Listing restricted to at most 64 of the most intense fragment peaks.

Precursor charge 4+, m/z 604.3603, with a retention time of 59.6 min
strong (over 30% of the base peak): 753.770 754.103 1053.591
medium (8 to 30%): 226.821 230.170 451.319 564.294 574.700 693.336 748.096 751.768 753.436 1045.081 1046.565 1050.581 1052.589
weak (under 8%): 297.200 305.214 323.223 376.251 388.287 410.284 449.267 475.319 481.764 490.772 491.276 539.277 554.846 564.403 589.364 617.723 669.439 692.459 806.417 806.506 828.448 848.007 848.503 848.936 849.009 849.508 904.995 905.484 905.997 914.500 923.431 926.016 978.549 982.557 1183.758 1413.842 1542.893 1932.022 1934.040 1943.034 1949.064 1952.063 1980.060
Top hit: [TMTpro]-GSDELRDK[TMTpro]VNGALK[TMTpro] (prob. 0.99)
Elemental formula: C86[13C]21H183N23[15N]6O32
Monoisotopic mass: 2413.4111 Da
Precursor error: +0.4 ppm
Backbone bonds with an ion: 10 of 13
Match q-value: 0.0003
Observed mass: 2413.412 Da
Labelled peaks: {"451.32": "y1+", "564.40": "y2+", "692.46": "y4+", "806.51": "y5+", "669.44": "y7++", "574.70": "y10+++", "449.27": "b2+", "564.29": "b3+", "693.34": "b4+", "806.42": "b5+", "481.76": "b6++", "539.28": "b7++", "926.02": "b12++", "982.56": "b13++", "305.21": "intact tag"}

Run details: Proteolysis: trypsin. Recorded on Orbitrap Fusion Lumos.